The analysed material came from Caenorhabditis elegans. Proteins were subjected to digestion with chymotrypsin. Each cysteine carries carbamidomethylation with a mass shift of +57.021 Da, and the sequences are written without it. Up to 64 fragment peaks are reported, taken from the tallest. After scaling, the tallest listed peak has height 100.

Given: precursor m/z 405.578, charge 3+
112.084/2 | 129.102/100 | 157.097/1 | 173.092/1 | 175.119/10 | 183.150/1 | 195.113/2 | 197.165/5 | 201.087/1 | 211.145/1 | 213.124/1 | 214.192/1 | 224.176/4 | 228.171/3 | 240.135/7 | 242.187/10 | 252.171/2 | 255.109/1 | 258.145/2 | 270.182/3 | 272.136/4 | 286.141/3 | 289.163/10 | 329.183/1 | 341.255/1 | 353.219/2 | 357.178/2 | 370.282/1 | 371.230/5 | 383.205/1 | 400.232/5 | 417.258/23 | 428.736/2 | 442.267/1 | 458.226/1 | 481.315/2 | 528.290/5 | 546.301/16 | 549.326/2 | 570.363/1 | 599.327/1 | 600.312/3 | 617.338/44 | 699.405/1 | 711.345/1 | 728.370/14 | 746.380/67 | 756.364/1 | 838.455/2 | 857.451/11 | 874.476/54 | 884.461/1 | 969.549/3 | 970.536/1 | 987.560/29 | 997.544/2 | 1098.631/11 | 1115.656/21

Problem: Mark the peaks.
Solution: y1 175.119, y2 289.163, y3 417.258, y4 546.301, y5 617.338, y6 746.380, y7 874.476, y8 987.560, y9 1115.656, b2 228.171, b3 341.255, y2-NH3 272.136, y3-NH3 400.232, y4-H2O 528.290, y5-H2O 599.327, y5-NH3 600.312, y6-H2O 728.370, y7-NH3 857.451, y7-H2O 2+ 428.736, y8-H2O 969.549, y8-NH3 970.536, y9-NH3 1098.631, y9-H2O 2+ 549.326, b2-NH3 211.145, int. EA-CO 173.092, int. EA 201.087, int. KL-CO 214.192, int. KE-H2O 240.135, int. KL 242.187, int. KE 258.145, int. KEA 329.183, int. LKE-H2O 353.219, int. KLK 370.282, int. LKE 371.230, int. LKEA 442.267, int. KEAE 458.226

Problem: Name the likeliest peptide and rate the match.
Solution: VKLKEAEKNR 0.99

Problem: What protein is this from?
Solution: Spliceosome RNA helicase DDX39B homolog (hel-1, Q18212), residues 263 to 272.

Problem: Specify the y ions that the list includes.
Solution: y1, y2, y3, y4, y5, y6, y7, y8 and y9.

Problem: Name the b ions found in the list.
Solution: b2 and b3.

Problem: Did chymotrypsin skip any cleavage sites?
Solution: 1, after L3.